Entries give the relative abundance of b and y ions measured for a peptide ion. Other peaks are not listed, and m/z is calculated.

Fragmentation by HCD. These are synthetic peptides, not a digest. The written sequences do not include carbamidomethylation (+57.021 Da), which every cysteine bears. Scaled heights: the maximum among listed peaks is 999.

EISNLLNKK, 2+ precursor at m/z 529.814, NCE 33
```text
929.578 = 20 "y8",
912.515 = 30 "b8",
816.494 = 999 "y7",
729.462 = 170 "y6",
670.377 = 30 "b6",
615.419 = 200 "y5",
557.293 = 30 "b5",
502.335 = 260 "y4",
465.293 = 100 "y8^2",
408.751 = 250 "y7^2",
389.251 = 270 "y3",
365.235 = 30 "y6^2",
330.166 = 20 "b3",
275.208 = 130 "y2",
243.134 = 140 "b2",
147.113 = 210 "y1"
```

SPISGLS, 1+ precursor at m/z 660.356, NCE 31
```text
573.324 = 190 "y6",
555.314 = 679 "b6",
442.230 = 769 "b5",
385.208 = 679 "b4",
363.187 = 180 "y4",
298.176 = 999 "b3",
219.134 = 120 "y2",
185.092 = 839 "b2"
```

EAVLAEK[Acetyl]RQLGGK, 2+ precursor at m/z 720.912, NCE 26
```text
1294.711 = 200 "b12",
1240.737 = 80 "y11",
1237.690 = 210 "b11",
1180.668 = 599 "b10",
1141.669 = 579 "y10",
1067.584 = 230 "b9",
1028.585 = 999 "y9",
957.548 = 629 "y8",
939.526 = 190 "b8",
828.505 = 440 "y7",
783.425 = 30 "b7",
658.399 = 220 "y6",
656.391 = 380 "y12^2",
620.872 = 739 "y11^2",
613.319 = 80 "b6",
571.338 = 959 "y10^2",
534.296 = 110 "b9^2",
514.796 = 330 "y9^2",
502.298 = 100 "y5",
484.277 = 160 "b5",
413.239 = 160 "b4",
374.240 = 170 "y4",
300.155 = 719 "b3",
261.156 = 689 "y3",
204.134 = 230 "y2",
201.087 = 440 "b2",
147.113 = 130 "y1"
```

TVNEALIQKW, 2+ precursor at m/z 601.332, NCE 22
```text
1001.541 = 999 "y8",
997.568 = 90 "b9",
887.499 = 120 "y7",
869.473 = 120 "b8",
758.456 = 240 "y6",
741.414 = 150 "b7",
687.419 = 160 "y5",
628.330 = 140 "b6",
574.335 = 240 "y4",
550.809 = 30 "y9^2",
515.246 = 110 "b5",
501.274 = 160 "y8^2",
499.287 = 130 "b9^2",
461.251 = 210 "y3",
444.209 = 90 "b4",
333.192 = 240 "y2",
315.166 = 60 "b3",
205.097 = 220 "y1",
201.123 = 460 "b2"
```

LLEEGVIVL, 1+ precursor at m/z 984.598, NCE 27
```text
853.503 = 380 "b8",
758.429 = 30 "y7",
754.435 = 709 "b7",
641.350 = 999 "b6",
629.387 = 40 "y6",
542.282 = 130 "b5",
485.261 = 80 "b4",
356.218 = 50 "b3",
344.254 = 20 "y3",
231.170 = 20 "y2",
227.175 = 40 "b2"
```

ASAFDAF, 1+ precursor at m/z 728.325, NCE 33
```text
563.246 = 304 "b6",
492.209 = 652 "b5",
377.182 = 565 "b4",
352.150 = 217 "y3",
237.123 = 739 "y2",
230.114 = 608 "b3",
166.086 = 999 "y1",
159.076 = 956 "b2"
```

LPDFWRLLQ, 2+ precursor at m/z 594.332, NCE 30
```text
1074.573 = 250 "y8",
1041.588 = 90 "b8",
977.520 = 519 "y7",
928.504 = 210 "b7",
862.493 = 290 "y6",
815.420 = 60 "b6",
715.425 = 230 "y5",
537.790 = 999 "y8^2",
529.346 = 80 "y4",
464.756 = 100 "b7^2",
408.214 = 40 "b6^2",
326.171 = 80 "b3",
260.160 = 110 "y2",
211.144 = 90 "b2",
147.076 = 320 "y1"
```